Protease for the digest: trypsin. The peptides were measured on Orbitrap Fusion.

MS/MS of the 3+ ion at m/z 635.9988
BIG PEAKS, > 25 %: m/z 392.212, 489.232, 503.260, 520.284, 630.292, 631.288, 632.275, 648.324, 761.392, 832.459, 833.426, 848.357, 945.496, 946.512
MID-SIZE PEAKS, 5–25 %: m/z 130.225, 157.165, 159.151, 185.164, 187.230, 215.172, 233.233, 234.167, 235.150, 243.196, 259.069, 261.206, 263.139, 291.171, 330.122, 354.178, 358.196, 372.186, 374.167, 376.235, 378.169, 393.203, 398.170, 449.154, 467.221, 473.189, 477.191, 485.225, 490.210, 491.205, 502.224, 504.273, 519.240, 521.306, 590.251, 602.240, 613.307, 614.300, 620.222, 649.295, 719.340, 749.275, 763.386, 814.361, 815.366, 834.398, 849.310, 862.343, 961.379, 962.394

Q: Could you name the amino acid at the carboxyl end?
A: The residue is lysine (K).

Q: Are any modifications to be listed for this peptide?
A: No, nothing to report.

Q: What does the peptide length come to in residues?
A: 17 residues.

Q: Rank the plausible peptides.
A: VDDFLEELLAIQQTGSK
Reliability: 99%

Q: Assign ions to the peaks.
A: y3 at 291.171, y4 at 392.212, y5 at 520.284, y6 at 648.324, y7 at 761.392, y8 at 832.459, y9 at 945.496, b3 at 330.122, b4 at 477.191, b6 at 719.340, b7 at 848.357, y5-NH3 at 503.260, y6-H2O at 630.292, y6-NH3 at 631.288, y10-NH3++ at 521.306, int QTGS at 374.167, int DDFL at 491.205, int FLEE at 519.240, y9 isotope at 946.512

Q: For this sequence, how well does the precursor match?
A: With a calculated m/z of 635.9983, the error comes to +0.8 ppm.

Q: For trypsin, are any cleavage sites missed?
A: None.

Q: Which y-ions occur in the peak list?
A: y3, y4, y5, y6, y7, y8 and y9.